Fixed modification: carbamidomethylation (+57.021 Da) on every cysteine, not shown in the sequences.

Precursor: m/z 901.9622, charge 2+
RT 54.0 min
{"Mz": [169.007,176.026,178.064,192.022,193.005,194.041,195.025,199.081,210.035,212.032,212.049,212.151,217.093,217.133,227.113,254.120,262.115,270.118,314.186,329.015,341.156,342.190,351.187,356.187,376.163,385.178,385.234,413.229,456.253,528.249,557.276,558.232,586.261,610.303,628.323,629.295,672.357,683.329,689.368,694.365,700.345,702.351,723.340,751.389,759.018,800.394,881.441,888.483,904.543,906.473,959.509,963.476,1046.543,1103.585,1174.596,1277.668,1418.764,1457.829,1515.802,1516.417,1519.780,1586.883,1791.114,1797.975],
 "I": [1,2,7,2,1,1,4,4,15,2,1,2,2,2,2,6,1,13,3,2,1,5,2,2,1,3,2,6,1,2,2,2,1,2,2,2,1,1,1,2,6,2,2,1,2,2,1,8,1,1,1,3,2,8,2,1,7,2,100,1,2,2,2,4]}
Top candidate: DTAPPFAGSAPSSSLELR (very likely)
PTMs: none; Chemical formula: C78H123N21O28; Theoretical neutral mass: 1801.8846 Da; Error: +14.0 ppm; Bonds covered: 8 of 17; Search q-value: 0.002; Protein: Alpha-1-B glycoprotein (A1BG, A0A8I3MIF9); Neutral mass: 1801.910 Da
Labelled peaks: 199.081 b2-H2O, 270.118 b3-H2O, 342.190 internal PPF, 385.178 b4, 413.229 internal APPF, 557.276 internal PPFAGS, 629.295 b6, 700.345 b7, 888.483 y8, 959.509 y9, 1046.543 y10, 1103.585 y11, 1174.596 y12, 1418.764 y14, 1515.802 y15, 1586.883 y16

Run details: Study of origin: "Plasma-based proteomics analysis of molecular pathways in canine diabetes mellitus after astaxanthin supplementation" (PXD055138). Sampled organism(s): Canis lupus familiaris. Sample conditions: material: blood plasma (pooled within group); health: diabetes mellitus; time: day 0; method: nano-LC C18, positive mode, Q-TOF compact, label-free. enzyme=trypsin.